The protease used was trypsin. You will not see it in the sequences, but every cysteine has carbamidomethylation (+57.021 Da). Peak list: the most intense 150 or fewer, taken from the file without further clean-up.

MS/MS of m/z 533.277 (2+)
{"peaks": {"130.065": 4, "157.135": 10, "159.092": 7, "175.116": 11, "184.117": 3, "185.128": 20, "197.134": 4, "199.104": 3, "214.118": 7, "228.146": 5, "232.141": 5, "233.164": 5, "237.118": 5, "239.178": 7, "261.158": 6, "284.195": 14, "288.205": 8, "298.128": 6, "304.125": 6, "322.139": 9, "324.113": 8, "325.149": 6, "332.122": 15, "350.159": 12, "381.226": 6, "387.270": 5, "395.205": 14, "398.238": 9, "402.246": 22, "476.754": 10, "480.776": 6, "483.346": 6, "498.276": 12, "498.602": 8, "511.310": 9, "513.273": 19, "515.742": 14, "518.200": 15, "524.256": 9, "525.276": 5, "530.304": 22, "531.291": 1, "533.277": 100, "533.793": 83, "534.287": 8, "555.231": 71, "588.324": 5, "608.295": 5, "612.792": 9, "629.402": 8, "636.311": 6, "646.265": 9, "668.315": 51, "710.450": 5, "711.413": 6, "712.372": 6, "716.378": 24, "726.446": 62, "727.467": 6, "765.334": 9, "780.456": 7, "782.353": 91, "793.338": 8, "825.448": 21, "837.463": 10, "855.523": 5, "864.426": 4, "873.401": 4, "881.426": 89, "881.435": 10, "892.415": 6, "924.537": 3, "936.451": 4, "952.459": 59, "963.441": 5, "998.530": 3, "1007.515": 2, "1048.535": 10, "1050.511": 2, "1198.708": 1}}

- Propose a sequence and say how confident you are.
  IAVNICYGR
Estimated confidence: 99%

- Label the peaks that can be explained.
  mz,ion
157.135,a2
175.116,y1
185.128,b2
214.118,internal VN
232.141,y2
284.195,b3
395.205,y3
398.238,b4
533.277,p 2+
555.231,y4
668.315,y5
765.334,y6-NH3
782.353,y6
881.426,y7
952.459,y8

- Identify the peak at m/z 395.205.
  m/z 395.205: y3, the last 3 residues (YGR), charge 1+.

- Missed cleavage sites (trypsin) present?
  No.

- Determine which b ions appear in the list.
  b2, b3 and b4.